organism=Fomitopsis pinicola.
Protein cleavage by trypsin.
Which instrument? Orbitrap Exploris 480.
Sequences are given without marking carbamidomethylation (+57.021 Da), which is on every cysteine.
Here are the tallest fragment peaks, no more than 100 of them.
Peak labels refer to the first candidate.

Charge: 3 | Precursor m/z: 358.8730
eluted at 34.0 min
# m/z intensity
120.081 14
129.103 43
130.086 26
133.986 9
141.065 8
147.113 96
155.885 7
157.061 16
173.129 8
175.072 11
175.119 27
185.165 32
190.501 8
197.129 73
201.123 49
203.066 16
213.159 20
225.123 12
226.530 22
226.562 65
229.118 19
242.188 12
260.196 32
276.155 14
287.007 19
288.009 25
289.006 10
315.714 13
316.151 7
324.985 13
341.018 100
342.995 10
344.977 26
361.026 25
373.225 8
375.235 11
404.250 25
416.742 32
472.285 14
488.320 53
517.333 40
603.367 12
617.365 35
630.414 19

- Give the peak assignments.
  147.113 = y1 +K, 276.155 = y2 +E, 404.250 = y3 +K, 517.333 = y4 +I, 630.414 = y5 +I, 315.714 = y5 2+, 373.225 = y6 2+ +D, 416.742 = y7 2+ +S, 129.103 = y1-H2O, 130.086 = y1-NH3, 225.123 = b2-H2O, 316.151 = int LSD

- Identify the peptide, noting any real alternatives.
  ELSDIIKEK
Estimated probability: 99%

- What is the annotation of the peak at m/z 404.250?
  The annotation at m/z 404.250 is y3, which stands for the last 3 residues (KEK), charge 1+.

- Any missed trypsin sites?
  The enzyme failed to cut after K7, giving a count of 1.

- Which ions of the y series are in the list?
  y1, y2, y3, y4, y5, y6 and y7.

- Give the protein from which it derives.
  Aspartate aminotransferase (FOMPIDRAFT_1021952, S8ELT9, Fomitopsis schrenkii), residues 220 to 228.